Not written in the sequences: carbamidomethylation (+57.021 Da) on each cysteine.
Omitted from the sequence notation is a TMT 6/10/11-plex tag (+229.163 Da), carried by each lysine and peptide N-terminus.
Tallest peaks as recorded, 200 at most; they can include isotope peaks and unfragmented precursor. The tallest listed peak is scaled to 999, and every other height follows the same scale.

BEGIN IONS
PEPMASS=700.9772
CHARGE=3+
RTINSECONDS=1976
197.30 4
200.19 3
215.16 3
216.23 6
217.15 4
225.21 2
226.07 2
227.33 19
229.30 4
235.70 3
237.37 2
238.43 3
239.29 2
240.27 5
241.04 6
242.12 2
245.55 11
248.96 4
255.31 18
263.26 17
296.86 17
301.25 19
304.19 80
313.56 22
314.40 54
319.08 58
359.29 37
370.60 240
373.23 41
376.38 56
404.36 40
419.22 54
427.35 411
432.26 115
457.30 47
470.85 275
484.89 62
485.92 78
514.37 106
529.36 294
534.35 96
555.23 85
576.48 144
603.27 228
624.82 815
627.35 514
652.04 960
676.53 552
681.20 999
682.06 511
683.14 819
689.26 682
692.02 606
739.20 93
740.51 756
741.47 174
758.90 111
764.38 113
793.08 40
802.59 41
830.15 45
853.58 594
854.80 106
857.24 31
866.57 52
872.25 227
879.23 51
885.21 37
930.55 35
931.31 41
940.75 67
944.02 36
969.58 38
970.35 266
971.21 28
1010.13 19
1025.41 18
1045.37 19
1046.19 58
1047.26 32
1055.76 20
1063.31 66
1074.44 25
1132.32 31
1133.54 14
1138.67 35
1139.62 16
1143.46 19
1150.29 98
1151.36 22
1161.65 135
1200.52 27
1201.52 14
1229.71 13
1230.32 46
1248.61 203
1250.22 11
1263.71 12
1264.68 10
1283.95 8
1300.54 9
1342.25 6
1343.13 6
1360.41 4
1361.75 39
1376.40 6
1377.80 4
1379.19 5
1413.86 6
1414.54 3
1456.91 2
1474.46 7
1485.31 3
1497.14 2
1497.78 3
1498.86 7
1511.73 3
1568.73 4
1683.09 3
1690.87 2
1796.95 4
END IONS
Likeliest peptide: GQVIIISDS[Phospho]DDDDDER (almost certain, 99%)
Elemental formula: C79[13C]4H135N21[15N]O39P
Calculated monoisotopic mass: 2099.9099 Da
Mass error: -0.1 ppm
Bond coverage: 11 of 15
Taxon: Homo sapiens
Order not fixed by the main ion series: G1-V3, E15-R16
Peak assignments:
y2: 304.19
y3: 419.22
b6++: 427.35
b7++: 470.85
b3: 514.37
y4: 534.35
b9-H2O++ or b9-NH3++: 603.27
y10++: 624.82
b4: 627.35
y11++: 681.20
y12-H3PO4++: 689.26
b5: 740.51
b5 M+1: 741.47
y6: 764.38
b13-H3PO4++: 793.08
b6: 853.58
y7: 879.23
b7: 940.75
y8: 1046.19
y8 M+1: 1047.26
b8: 1055.76
y9-H3PO4: 1063.31
y10-H3PO4: 1150.29
y10-H3PO4 M+1: 1151.36
y9: 1161.65
y10-H2O: 1230.32
y10: 1248.61

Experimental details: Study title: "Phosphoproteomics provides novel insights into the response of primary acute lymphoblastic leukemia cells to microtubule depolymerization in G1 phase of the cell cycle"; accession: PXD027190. The sample is from Homo sapiens. Cleaved with trypsin. Measurements were performed with Orbitrap Fusion Lumos as the instrument. Low-resolution MS/MS; allow 0.5 m/z on fragment masses.